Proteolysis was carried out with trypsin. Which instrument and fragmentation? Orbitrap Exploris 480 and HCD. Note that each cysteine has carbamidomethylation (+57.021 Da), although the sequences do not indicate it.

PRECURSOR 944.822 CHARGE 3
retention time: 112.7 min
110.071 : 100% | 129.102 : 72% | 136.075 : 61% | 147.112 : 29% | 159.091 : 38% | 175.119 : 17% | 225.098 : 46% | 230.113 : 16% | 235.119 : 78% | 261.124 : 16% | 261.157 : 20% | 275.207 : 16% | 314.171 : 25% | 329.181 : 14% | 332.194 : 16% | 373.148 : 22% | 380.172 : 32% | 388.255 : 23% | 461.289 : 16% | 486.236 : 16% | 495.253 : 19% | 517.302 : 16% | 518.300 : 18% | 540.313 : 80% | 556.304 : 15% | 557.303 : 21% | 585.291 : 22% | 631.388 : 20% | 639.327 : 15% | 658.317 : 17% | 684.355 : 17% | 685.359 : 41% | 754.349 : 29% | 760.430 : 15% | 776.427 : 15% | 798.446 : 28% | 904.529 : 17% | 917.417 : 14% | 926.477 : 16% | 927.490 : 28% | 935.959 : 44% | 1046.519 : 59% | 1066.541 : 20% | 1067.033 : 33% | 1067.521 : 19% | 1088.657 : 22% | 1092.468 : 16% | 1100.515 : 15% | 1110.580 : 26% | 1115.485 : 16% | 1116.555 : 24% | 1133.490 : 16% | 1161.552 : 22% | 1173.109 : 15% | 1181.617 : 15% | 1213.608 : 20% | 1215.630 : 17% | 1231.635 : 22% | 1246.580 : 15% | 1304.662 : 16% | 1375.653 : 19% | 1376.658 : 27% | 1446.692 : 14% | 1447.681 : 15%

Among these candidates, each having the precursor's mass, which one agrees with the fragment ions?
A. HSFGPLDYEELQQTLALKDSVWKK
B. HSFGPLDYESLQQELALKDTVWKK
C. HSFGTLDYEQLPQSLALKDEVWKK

HSFGPLDYESLQQELALKDTVWKK, option B.

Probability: 0.99
Fragment annotation:
Imm-H	110.071
y1-18	129.102
Imm-Y	136.075
y1	147.112
Imm-W	159.091
b2	225.098
y2	275.207
int. ELA	314.171
int. SLQ	329.181
y3	461.289
b6	639.327
b7	754.349
y6	776.427
y7	904.529
b8	917.417
y9	1088.657
b10-18	1115.485
b10	1133.490
b11	1246.580
y22^2	1304.662
Probable second peptide in the scan: HPYFYAPELLYYANK/2 at m/z 944.97, with b2 235.119, y2 261.157, y3 332.194, y4 495.253, y5 658.317, y9 1110.580, y10 1181.617